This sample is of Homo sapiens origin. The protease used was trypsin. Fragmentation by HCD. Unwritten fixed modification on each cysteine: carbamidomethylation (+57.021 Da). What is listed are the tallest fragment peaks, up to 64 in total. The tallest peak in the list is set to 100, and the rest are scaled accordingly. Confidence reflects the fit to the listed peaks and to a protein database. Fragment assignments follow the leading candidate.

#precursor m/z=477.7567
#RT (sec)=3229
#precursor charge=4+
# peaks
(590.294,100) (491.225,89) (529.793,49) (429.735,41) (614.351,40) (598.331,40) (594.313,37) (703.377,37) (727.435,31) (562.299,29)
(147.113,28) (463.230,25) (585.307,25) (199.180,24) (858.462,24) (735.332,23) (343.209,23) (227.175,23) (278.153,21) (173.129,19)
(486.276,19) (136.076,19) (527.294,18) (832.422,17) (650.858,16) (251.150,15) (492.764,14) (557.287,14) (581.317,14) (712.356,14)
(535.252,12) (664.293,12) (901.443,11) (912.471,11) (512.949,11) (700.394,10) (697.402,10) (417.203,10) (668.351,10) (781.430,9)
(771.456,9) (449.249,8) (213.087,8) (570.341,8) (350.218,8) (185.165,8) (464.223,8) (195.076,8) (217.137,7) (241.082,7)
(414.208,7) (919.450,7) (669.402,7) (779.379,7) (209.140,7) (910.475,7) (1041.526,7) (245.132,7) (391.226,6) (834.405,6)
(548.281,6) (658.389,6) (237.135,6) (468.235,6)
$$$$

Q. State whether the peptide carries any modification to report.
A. No reportable modification.

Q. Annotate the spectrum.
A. 147.113 (y1+) | 209.140 (HV-CO internal) | 217.137 (LM-CO internal) | 237.135 (HV internal) | 241.082 (b2-H2O+) | 245.132 (LM internal) | 251.150 (LH internal) | 278.153 (y2+) | 350.218 (LHV internal) | 429.735 (y7++) | 468.235 (SSRH internal) | 486.276 (y8++) | 491.225 (b4-H2O+) | 512.949 (y13+++) | 529.793 (y9++) | 585.307 (y10-H2O++) | 590.294 (b5-H2O+) | 594.313 (y10++) | 650.858 (y11++) | 700.394 (y12++) | 703.377 (b6-H2O+) | 832.422 (b7-H2O+) | 858.462 (y7+) | 919.450 (b8-H2O+)

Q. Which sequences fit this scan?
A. {"EELHVLESLSSRHLMK": "very high, 99%"}

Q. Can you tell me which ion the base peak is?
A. The annotation at m/z 590.294 is b5-H2O+, which stands for the first 5 residues (EELHV), charge 1+ after loss of water.